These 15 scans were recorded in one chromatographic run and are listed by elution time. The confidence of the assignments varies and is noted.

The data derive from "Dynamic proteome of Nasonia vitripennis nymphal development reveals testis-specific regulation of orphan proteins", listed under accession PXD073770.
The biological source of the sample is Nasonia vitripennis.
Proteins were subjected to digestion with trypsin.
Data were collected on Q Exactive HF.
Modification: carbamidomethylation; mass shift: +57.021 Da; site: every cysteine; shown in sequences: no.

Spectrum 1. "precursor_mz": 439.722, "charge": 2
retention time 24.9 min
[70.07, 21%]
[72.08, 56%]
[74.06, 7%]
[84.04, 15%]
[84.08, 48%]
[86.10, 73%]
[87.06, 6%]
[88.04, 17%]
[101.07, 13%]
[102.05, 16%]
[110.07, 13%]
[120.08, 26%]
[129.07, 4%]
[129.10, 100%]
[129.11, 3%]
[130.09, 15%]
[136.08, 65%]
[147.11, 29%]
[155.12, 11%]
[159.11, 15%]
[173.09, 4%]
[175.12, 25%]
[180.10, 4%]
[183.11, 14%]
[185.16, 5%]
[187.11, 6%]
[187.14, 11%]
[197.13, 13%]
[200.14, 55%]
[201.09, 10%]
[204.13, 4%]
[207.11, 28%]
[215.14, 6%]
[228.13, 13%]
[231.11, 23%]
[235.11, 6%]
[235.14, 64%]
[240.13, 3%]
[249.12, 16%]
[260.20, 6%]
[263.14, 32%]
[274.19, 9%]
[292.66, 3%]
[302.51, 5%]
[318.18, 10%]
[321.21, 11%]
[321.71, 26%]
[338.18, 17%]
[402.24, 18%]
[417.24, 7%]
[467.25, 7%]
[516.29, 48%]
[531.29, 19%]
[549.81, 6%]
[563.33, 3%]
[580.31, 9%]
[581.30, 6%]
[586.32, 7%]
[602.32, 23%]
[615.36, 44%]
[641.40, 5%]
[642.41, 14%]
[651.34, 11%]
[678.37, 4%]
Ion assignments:
| m/z | ion |
|---|---|
| 175.12 | y1 +R |
| 274.19 | y2 +V |
| 402.24 | y3 +Q |
| 531.29 | y4 +E |
| 602.32 | y5 +A |
| 292.66 | y5-H2O++ |
| 102.05 | a1 |
| 249.12 | a2 |
| 72.08 | V immonium |
| 84.04 | E-H2O immonium |
| 101.07 | Q immonium |
| 120.08 | F immonium |
| 129.11 | R immonium |
Sequence: EFAEQVR
Conf.: highly likely, 85%
Formula: C38H59N11O13; Observed mass: 877.429 Da

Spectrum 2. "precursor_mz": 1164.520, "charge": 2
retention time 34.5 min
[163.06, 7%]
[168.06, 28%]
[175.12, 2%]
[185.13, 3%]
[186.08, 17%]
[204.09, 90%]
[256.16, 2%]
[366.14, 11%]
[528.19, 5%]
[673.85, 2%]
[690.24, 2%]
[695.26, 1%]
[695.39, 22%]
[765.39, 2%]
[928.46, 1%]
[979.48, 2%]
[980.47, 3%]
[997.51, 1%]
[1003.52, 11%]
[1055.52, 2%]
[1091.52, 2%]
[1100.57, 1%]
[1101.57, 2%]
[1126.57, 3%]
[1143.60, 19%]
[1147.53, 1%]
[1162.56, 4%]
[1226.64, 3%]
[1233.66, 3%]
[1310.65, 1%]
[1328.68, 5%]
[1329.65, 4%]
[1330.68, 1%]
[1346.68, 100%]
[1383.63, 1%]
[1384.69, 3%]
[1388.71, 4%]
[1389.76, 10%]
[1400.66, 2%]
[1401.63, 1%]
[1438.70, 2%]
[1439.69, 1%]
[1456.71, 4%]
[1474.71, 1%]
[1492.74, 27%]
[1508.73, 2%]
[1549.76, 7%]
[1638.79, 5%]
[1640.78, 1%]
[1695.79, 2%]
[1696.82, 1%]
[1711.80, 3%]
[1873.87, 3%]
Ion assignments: -
Sequence: no reliable match
Observed mass: 2327.025 Da

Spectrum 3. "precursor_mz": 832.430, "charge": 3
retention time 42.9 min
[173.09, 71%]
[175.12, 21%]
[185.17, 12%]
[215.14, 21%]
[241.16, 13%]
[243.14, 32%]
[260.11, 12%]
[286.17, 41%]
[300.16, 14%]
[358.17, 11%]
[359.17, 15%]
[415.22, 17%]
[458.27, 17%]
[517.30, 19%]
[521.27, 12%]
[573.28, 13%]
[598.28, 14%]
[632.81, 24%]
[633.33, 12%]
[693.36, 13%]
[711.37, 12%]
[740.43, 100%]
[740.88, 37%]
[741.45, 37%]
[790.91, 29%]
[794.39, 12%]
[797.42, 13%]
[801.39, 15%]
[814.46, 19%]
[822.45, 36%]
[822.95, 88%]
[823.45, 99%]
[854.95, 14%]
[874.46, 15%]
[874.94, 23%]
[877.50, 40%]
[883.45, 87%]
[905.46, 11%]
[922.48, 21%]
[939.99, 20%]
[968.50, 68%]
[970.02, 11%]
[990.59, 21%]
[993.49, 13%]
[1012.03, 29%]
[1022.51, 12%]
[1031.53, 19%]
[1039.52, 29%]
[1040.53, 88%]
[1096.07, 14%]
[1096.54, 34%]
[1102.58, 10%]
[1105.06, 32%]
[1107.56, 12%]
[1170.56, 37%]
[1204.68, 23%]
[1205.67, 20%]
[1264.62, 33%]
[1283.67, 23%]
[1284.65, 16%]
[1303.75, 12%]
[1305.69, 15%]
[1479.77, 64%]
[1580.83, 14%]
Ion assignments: -
Sequence: unidentified
Observed mass: 2494.268 Da
Part of the spectrum fits: TALEGSGLGQTPVIMAGNHEQQKK (3+), giving b2 173.09, b3 286.17, b4 415.22, y9 1039.52, y13 1479.77, y14 1580.83

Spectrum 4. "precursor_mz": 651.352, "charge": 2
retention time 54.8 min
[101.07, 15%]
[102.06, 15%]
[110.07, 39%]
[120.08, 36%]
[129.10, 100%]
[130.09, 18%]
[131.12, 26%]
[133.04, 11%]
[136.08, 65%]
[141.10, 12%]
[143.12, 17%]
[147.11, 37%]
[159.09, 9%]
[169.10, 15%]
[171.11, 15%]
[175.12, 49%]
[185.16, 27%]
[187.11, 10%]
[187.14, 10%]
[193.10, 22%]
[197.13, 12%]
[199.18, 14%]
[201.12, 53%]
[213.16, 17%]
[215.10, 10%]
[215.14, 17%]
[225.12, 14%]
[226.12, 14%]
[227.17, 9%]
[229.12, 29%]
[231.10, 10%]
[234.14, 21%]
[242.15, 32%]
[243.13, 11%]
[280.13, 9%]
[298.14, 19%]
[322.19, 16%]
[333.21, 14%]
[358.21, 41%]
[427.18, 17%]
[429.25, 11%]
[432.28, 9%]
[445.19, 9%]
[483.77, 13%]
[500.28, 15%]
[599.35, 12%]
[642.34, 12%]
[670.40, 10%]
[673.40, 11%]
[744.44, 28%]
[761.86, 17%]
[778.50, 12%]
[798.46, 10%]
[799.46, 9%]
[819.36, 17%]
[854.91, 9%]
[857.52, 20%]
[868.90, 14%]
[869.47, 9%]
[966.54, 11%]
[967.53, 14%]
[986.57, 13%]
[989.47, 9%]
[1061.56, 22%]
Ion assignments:
| m/z | ion |
|---|---|
| 175.12 | y1 +R |
| 673.40 | y5 |
| 744.44 | y6 +A |
| 857.52 | y7 +L |
| 986.57 | y8 +E |
| 215.10 | b2 +(+42.01)-AT |
| 445.19 | b4 +TE |
| 298.14 | b3-H2O |
| 427.18 | b4-H2O |
| 187.11 | a2 |
| 101.07 | Q immonium |
| 102.06 | E immonium |
Sequence: (+42.01)-ATTELAEQLKR
Conf.: more likely than not, 80%
Observed mass: 1300.689 Da

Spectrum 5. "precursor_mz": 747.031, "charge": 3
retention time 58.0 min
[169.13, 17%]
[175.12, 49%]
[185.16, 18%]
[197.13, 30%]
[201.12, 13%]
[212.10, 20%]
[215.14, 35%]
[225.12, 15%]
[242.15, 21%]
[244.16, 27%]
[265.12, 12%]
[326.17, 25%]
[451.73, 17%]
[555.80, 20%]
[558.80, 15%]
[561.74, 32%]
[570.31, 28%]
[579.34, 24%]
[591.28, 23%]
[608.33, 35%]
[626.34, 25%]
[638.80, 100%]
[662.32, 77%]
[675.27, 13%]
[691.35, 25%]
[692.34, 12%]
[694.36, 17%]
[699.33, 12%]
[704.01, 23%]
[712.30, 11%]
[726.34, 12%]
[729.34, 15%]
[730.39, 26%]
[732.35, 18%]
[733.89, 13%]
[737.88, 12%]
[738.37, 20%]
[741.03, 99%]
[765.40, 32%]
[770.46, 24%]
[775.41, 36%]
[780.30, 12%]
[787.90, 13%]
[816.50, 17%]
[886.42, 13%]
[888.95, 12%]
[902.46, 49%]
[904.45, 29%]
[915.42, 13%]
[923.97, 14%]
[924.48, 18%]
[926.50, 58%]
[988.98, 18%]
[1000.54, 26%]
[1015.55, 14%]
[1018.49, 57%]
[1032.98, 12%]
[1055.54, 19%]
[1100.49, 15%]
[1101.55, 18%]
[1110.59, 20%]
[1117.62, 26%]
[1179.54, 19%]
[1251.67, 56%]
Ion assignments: -
Sequence: unknown
Observed mass: 2238.071 Da

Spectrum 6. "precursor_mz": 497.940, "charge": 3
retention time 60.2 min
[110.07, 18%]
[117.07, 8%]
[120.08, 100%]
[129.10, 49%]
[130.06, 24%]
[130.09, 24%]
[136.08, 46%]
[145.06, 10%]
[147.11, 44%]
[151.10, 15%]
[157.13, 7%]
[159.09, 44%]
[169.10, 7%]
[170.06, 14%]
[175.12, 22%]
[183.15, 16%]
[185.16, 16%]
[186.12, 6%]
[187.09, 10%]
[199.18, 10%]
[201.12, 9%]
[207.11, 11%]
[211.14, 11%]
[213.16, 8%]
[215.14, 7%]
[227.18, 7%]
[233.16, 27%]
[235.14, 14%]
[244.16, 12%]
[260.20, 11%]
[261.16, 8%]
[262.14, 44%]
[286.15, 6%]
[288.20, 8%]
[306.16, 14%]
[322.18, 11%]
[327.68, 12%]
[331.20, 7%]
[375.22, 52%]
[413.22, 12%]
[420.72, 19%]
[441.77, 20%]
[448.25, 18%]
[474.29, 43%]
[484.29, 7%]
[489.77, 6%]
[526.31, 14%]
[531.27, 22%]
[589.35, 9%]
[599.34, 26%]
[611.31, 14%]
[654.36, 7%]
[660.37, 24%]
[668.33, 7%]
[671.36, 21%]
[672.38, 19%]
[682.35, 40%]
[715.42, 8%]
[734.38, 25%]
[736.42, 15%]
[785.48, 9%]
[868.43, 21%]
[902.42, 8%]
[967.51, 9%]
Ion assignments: -
Sequence: no reliable match
Observed mass: 1490.798 Da

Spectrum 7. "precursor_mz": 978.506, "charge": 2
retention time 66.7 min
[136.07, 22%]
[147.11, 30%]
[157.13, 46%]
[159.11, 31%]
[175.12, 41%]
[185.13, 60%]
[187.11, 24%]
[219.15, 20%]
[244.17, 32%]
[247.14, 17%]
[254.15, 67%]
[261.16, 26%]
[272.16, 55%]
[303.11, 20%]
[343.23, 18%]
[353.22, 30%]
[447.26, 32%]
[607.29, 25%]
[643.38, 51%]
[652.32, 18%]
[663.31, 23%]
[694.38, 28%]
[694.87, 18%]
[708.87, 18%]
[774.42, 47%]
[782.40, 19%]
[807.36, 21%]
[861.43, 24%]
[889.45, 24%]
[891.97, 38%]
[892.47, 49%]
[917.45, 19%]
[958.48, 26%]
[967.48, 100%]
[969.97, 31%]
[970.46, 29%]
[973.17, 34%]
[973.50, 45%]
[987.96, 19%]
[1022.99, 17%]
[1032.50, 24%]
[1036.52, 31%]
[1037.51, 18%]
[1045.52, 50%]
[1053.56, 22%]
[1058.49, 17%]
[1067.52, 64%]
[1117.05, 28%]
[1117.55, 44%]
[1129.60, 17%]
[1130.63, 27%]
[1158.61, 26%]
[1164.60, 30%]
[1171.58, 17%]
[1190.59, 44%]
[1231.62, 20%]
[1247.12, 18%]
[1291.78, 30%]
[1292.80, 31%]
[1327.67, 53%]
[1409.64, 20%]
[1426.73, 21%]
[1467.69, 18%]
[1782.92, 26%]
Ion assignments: -
Sequence: unassigned
Observed mass: 1954.997 Da

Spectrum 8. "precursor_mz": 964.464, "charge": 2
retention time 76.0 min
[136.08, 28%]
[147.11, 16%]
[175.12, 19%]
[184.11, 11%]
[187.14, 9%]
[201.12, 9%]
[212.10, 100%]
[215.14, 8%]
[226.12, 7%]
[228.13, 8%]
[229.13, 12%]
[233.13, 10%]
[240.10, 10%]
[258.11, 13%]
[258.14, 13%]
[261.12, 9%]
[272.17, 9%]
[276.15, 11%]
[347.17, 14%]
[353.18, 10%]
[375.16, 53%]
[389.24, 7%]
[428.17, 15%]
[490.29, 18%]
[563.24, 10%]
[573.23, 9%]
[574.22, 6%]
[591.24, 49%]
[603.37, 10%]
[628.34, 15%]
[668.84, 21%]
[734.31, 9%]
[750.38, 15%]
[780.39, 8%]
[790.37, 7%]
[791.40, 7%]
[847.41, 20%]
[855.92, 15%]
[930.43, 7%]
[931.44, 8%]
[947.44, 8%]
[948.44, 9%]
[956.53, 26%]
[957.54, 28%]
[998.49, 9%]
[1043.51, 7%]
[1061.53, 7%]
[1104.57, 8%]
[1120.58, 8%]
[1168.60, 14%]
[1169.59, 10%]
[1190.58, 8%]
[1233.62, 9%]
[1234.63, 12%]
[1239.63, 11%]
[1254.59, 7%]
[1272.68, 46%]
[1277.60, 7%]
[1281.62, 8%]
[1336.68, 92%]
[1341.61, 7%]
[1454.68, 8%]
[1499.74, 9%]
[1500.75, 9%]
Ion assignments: -
Sequence: unidentified
Observed mass: 1926.913 Da
Part of the spectrum fits: TDPNYPAGFM(+15.99)DVITIEK (2+), giving y1 147.11, y2 276.15, y3 389.24, y4 490.29, b5 591.24, y5 603.37, y10 1168.60, y11 1239.63, y12 1336.68, y13 1499.74

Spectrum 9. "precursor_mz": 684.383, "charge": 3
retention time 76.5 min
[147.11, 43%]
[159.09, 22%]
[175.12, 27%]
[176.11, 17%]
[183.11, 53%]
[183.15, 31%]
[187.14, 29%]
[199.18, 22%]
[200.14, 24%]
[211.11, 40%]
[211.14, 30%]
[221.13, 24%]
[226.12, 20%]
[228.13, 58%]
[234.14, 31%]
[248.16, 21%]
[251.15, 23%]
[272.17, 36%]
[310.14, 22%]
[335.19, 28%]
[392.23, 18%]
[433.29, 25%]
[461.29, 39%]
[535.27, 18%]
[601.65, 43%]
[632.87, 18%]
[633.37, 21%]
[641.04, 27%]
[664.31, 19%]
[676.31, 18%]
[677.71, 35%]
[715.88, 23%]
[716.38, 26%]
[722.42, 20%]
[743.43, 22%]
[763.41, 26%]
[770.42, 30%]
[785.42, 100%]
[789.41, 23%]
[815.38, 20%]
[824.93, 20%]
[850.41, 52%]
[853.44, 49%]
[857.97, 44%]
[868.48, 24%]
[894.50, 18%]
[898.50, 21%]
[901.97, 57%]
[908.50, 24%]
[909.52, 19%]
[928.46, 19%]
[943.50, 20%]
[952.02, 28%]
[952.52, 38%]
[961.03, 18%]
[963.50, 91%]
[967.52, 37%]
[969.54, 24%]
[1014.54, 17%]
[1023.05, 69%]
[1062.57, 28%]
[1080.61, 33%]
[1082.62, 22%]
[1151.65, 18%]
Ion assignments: -
Sequence: none found
Observed mass: 2050.127 Da

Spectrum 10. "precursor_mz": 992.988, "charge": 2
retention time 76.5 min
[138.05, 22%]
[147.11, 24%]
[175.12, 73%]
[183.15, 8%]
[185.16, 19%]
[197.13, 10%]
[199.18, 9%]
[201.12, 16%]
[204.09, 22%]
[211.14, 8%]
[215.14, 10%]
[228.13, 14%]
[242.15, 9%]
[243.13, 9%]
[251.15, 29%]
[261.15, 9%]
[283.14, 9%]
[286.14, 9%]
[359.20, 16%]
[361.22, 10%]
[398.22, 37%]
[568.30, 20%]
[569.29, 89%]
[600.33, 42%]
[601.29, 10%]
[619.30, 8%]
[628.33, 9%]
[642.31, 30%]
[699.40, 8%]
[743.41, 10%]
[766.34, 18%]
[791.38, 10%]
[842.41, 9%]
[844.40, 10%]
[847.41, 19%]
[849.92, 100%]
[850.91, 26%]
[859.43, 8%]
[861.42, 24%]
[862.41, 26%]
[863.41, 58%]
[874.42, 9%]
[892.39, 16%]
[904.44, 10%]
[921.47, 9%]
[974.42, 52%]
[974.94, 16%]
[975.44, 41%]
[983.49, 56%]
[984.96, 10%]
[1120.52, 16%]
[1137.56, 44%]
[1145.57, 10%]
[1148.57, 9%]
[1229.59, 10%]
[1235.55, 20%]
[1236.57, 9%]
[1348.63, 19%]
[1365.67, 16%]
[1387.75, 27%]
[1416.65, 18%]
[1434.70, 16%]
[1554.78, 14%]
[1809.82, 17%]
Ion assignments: -
Sequence: not identified
Observed mass: 1983.961 Da

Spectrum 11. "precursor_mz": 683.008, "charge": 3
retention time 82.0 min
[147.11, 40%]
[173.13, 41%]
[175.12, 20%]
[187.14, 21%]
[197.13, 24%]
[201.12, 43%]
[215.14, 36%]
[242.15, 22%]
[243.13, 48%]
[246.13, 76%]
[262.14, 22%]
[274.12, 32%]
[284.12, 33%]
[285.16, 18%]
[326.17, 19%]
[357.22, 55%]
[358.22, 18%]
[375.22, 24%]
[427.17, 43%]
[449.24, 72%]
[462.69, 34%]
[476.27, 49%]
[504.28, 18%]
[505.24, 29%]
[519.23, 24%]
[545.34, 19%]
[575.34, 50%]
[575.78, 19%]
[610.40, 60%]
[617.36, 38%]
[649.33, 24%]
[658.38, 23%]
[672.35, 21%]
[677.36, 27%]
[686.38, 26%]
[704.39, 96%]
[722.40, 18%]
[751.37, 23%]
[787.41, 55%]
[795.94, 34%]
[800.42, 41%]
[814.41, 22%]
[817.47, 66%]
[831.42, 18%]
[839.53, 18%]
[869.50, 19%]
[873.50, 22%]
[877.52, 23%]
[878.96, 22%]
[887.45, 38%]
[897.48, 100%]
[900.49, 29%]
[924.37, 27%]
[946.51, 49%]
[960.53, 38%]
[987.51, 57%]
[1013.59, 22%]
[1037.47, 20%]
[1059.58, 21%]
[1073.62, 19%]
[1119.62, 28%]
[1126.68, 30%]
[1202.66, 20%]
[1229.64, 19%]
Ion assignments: -
Sequence: none found
Observed mass: 2046.002 Da

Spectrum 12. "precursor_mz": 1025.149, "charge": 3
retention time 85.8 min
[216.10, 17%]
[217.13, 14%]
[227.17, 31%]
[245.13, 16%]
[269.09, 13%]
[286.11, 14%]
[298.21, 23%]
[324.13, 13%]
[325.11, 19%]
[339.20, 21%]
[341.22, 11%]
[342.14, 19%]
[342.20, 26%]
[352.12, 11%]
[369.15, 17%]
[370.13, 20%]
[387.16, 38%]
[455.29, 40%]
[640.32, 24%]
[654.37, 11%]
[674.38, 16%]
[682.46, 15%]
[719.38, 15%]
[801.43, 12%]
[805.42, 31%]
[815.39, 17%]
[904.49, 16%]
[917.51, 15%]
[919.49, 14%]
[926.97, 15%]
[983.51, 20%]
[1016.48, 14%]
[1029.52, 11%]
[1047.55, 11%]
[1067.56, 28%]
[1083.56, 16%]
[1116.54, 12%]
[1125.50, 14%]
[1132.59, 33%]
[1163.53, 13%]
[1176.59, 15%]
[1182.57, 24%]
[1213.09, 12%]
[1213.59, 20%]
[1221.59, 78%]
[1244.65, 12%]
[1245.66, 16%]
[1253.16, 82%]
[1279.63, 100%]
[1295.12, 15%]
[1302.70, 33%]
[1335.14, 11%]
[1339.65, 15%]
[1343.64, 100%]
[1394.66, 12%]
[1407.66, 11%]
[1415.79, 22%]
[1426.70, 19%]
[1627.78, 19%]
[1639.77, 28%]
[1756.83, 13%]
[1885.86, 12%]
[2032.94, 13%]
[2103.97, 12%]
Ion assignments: -
Sequence: no peptide assigned
Observed mass: 3072.425 Da

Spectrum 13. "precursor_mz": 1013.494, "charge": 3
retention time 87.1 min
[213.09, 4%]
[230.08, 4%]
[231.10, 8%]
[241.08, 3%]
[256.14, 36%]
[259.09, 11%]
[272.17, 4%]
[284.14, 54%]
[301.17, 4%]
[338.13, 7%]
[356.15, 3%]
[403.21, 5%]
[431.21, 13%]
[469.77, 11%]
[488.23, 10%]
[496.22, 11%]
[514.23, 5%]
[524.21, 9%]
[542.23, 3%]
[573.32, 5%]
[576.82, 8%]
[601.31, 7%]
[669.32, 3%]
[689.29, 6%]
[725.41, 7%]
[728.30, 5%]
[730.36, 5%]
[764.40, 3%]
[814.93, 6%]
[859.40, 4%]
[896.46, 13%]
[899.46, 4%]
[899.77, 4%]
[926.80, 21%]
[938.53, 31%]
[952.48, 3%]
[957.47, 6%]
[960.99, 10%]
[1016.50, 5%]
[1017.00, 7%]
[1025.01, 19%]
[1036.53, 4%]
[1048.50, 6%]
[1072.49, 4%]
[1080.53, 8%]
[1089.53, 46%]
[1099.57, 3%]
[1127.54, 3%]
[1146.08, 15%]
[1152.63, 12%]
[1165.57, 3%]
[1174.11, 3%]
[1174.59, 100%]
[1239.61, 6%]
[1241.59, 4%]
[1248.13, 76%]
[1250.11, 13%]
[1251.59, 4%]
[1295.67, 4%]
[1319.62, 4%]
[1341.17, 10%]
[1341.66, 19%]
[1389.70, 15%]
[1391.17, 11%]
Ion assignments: -
Sequence: not identified
Observed mass: 3037.460 Da
Part of the spectrum fits: EEPWFGIEQEYTFLDVDGRPLGWPR (3+), giving b2 259.09, y2 272.17, b3 356.15, b5 689.29, y6 725.41, b7 859.40, y8 938.53, y10 1152.63

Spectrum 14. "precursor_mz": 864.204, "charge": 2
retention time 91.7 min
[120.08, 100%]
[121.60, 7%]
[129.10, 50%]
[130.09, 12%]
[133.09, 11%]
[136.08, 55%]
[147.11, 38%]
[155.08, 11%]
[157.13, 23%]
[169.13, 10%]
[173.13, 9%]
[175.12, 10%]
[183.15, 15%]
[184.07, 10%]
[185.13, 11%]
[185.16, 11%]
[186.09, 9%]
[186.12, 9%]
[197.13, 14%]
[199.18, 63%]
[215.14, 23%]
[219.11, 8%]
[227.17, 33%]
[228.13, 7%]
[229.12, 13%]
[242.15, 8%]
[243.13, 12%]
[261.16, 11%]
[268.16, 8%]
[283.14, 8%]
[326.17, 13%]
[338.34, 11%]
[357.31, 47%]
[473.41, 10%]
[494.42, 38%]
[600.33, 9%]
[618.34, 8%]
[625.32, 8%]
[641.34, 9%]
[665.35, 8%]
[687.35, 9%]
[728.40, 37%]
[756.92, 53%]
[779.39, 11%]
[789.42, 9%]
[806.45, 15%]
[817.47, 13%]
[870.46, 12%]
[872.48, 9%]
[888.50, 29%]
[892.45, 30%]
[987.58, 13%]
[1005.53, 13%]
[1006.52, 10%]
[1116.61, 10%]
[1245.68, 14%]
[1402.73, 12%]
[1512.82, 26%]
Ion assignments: -
Sequence: unknown
Observed mass: 1726.393 Da

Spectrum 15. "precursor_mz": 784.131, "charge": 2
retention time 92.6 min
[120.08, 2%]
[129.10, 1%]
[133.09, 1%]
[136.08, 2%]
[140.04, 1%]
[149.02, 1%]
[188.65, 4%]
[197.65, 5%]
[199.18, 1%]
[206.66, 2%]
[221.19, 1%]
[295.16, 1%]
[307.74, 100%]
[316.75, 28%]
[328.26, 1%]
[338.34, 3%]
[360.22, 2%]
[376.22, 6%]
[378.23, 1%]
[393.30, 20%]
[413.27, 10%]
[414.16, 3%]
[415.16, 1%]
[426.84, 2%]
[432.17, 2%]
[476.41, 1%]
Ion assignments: -
Sequence: unknown
Observed mass: 1566.247 Da